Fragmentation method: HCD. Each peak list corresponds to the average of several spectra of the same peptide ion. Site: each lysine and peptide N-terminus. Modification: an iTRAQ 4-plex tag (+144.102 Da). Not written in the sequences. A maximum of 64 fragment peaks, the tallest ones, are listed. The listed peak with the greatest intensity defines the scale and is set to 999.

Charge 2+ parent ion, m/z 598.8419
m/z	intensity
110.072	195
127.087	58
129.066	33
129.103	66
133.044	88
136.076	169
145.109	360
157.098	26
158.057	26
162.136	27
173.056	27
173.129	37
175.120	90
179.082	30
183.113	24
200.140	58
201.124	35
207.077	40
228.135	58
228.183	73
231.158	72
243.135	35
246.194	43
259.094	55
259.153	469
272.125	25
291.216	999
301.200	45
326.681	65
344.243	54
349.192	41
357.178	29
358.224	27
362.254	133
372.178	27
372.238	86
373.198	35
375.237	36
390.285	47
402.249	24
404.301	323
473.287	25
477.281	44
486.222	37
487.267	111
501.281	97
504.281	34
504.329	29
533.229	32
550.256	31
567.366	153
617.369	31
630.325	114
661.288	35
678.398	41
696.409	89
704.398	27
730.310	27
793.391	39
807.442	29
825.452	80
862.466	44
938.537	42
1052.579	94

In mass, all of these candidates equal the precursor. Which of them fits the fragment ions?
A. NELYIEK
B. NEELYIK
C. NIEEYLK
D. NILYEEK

C fits best. Matched b and y ions by option: 5 for A, 7 for B, 11 for C and 5 for D.

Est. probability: 99%
Fragment annotation:
- y1, 291.216
- b1, 259.153
- intact tag, 145.109
- y2, 404.301
- Y immonium, 136.076
- y3, 567.366
- b4, 630.325
- b3, 501.281
- y4, 696.409
- b2, 372.238
- y5, 825.452
- a1, 231.158
- internal EE, 259.094
- a2, 344.243
- y6, 938.537
- y4-H2O, 678.398
- b5, 793.391
- internal IE, 243.135
- y5-H2O, 807.442
- internal IEE, 372.178
- a3, 473.287